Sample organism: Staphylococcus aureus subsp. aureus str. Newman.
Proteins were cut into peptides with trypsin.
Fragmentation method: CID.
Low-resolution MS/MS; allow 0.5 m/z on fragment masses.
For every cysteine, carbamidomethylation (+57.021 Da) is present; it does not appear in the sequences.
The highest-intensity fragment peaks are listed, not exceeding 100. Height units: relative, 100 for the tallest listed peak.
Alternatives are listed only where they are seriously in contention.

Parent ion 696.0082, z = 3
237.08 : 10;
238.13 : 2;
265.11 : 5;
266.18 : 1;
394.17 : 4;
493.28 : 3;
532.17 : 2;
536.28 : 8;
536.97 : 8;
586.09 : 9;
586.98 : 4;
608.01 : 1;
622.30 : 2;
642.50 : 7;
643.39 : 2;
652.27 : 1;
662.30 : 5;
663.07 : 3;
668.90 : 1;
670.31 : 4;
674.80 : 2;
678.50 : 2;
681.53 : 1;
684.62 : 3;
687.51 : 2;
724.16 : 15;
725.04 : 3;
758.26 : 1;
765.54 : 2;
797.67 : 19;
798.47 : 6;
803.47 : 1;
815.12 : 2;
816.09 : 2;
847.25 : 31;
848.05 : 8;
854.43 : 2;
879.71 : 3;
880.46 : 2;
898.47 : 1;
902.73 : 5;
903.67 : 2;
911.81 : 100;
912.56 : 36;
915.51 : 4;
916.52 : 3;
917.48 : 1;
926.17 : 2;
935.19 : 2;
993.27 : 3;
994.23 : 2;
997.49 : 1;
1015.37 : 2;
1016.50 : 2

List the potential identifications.
TYEVM(+15.99)YIVRPNIEEDAK, probability 99%

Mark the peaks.
911.81 is y15^2+; 847.25 is y14^2+; 797.67 is y13^2+; 724.16 is y12^2+; 237.08 is a2; 586.09 is y10^2+; 536.28 is y9^2+; 642.50 is y11^2+; 265.11 is b2; 915.51 is y8; 394.17 is b3; 993.27 is y16^2+; 493.28 is b4; 935.19 is b15^2+

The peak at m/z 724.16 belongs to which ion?
m/z: 724.16 | Ion: y12^2+ | Description: the last 12 residues (YIVRPNIEEDAK), charge 2+

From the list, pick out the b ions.
b2, b3, b4 and b15.

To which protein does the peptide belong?
Small ribosomal subunit protein bS6 (rpsF, A6QE47), residues 3 to 19.

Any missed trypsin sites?
None present.